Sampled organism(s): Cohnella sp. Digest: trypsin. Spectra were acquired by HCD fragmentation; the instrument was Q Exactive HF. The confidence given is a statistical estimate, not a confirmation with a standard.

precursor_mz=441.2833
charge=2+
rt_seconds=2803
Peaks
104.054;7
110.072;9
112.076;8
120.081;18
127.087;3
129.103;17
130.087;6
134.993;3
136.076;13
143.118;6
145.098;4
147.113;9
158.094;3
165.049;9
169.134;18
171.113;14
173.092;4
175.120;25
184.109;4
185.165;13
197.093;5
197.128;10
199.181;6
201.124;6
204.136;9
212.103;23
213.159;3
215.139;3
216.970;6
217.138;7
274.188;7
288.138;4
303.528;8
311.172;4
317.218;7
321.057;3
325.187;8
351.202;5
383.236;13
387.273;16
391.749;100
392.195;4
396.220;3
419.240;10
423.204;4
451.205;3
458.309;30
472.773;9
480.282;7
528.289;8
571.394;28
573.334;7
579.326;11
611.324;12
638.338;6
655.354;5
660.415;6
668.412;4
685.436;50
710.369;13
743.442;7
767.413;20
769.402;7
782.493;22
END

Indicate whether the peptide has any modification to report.
Nope.

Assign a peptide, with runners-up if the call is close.
- VPNLALVR, 0.99

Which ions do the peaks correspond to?
mz,ion
158.09,y1-NH3+
169.13,a2+
175.12,y1+
184.11,internal-PN-CO
185.17,internal-LV-CO
197.13,b2+
212.10,internal-PN
213.16,internal-LV
274.19,y2+
311.17,b3+
325.19,internal-PNL
383.24,y7-NH3++
387.27,y3+
391.75,y7++
458.31,y4+
571.39,y5+
668.41,y6-NH3+
685.44,y6+
782.49,y7+

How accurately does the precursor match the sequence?
The theoretical m/z is 441.2820, which gives an error of +3.0 ppm.